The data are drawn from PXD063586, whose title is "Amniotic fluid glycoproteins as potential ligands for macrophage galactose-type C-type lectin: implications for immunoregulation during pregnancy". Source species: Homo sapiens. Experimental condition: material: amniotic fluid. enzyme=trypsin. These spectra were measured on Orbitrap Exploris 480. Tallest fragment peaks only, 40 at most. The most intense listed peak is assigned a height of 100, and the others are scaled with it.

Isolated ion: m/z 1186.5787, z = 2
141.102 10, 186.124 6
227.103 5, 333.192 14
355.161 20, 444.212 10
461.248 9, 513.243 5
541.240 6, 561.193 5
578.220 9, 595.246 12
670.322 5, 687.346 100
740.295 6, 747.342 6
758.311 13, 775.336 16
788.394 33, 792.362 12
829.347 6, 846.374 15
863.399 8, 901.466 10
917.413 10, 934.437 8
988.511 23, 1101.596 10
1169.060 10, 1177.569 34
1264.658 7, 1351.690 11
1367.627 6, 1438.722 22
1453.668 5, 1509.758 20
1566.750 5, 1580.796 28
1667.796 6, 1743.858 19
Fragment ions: 333.192 is y2; 461.248 is y3; 687.346 is y5; 788.394 is y6; 988.511 is y8; 1101.596 is y9; 1264.658 is y10; 1351.690 is y11; 1438.722 is y12; 1509.758 is y13; 1580.796 is y14; 1743.858 is y15; 792.362 is b6; 863.399 is b7; 934.437 is b8; 670.322 is y5-NH3; 775.336 is b6-NH3; 846.374 is b7-NH3; 917.413 is b8-NH3; 1367.627 is b12-NH3; 1453.668 is b13-H2O; 1566.750 is b14-H2O; 1667.796 is b15-H2O; 1177.569 is parent-H2O^2; 227.103 is internal-PE; 355.161 is internal-PEQ; 541.240 is internal-PEQW
Candidates, best first:
#1 QSNNK(cam)YAASSYLSLTPEQWK, 0.60
#2 (cam)-QSNNKYAASSYLSLTPEQWK, 0.05
Same sequence; the site is what is uncertain.
Measured neutral mass: 2371.143 Da